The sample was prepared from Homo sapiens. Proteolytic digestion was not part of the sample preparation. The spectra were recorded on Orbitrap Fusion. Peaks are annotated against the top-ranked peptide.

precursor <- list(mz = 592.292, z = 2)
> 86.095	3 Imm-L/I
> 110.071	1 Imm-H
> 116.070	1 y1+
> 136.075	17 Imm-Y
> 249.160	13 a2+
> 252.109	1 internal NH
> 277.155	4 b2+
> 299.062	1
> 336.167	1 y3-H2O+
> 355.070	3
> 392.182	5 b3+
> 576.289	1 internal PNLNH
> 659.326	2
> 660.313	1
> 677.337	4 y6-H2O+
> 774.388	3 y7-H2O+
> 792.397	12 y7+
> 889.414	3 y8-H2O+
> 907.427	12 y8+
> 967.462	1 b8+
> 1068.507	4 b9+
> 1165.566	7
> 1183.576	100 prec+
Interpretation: YLDPNLNHTP [0.90]
Molecular formula: C53H78N14O17
Bonds covered: 4 of 9
Protein: Focal adhesion kinase 1 (PTK2, Q05397)
Residues: 5-14
Organism: Homo sapiens
Measured neutral mass: 1182.569 Da